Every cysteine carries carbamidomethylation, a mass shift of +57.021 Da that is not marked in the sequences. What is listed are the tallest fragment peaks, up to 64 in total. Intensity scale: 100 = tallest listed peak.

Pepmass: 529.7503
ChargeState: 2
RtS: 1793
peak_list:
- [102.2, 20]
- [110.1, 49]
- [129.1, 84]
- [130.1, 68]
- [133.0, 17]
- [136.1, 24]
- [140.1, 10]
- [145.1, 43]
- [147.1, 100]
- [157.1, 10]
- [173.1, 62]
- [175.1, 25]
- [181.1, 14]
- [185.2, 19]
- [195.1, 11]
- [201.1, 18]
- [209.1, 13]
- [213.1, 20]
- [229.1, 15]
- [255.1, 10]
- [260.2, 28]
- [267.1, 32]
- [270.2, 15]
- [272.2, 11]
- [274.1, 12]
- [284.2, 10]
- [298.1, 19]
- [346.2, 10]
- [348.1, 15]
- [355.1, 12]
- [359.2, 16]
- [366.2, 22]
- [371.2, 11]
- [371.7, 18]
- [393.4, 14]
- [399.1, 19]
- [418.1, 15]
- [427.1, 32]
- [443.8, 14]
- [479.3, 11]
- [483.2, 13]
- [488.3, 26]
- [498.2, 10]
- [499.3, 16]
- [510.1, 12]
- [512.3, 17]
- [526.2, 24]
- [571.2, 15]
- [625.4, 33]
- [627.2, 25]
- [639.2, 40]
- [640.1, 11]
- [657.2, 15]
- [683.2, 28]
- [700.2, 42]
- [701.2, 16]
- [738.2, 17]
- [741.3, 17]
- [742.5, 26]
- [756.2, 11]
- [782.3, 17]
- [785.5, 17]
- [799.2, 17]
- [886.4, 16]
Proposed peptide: [+43.0058]-ETCHEVLK, 0.85; alternatively something else, 0.15
Theoretical neutral mass: 1057.4862 Da
Intensity explained: 42%
Backbone bonds with an ion: 7 of 7
Precursor neutral mass: 1057.486 Da
Residues whose order the peaks leave open: none
Ion assignments: y1 = 147.1, y1-H2O = 129.1, b1 = 173.1, H immonium = 110.1, a1 = 145.1, b5 = 700.2, y5 = 625.4, y2 = 260.2, y4 = 488.3, b6 = 799.2, y6 = 785.5, b5 isotope = 701.2, y7 = 886.4, y3 = 359.2, b4 = 571.2, y6²⁺ = 393.4, y7²⁺ = 443.8, b2 = 274.1

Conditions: The sample derives from Escherichia coli. Sample conditions: material: cells. The digest was prepared with trypsin. MS used: Orbitrap Fusion Lumos. Fragment tolerance: 0.5 m/z.